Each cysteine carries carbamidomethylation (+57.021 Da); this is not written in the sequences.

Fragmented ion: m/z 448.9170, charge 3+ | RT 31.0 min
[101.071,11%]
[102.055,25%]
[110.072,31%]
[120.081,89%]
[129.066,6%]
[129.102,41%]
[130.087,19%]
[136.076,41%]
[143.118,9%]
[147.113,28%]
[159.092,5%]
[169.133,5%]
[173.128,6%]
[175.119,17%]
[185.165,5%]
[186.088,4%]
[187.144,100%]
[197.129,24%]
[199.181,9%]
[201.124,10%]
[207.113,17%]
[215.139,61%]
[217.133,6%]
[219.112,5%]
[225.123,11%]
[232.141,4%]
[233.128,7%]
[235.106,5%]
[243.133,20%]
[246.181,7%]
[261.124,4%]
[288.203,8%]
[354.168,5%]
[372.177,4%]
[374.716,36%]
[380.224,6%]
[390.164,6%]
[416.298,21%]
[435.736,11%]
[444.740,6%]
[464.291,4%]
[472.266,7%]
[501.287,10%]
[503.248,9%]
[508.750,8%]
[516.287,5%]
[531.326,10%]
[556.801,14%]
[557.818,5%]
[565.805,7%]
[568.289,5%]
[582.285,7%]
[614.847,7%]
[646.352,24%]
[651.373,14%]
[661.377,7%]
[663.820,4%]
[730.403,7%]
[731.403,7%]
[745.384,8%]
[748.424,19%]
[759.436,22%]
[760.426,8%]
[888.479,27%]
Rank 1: TLEIEIDDLRK
Match confidence: very strong
Other contenders: -
Calculated monoisotopic mass: 1343.7296 Da
Cleavages seen: 8 of 10
Measured neutral mass: 1343.729 Da
Residues the ladder does not order: T1-L2, L9-R10
Fragment matches: [(187.144, "a2"), (215.139, "b2"), (129.102, "y1-H2O"), (147.113, "y1"), (888.479, "y7"), (102.055, "immonium E"), (646.352, "y5"), (197.129, "b2-H2O"), (759.436, "y6"), (416.298, "y3"), (243.133, "int LE"), (130.087, "y1-NH3"), (556.801, "y9-H2O²⁺"), (435.736, "y7-H2O²⁺"), (225.123, "int LE-H2O"), (531.326, "y4"), (501.287, "y8²⁺"), (565.805, "y9²⁺"), (380.224, "y6²⁺"), (444.740, "y7²⁺"), (354.168, "int EIE-H2O"), (372.177, "int EIE")]

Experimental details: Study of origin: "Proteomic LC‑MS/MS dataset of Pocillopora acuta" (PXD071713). Taxonomy: Pocillopora acuta. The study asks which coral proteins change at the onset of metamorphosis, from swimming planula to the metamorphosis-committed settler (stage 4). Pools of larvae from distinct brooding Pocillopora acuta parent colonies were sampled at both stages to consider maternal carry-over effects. The proteins underwent trypsin digestion. Tandem mass spectra were obtained on Q Exactive HF by means of HCD fragmentation.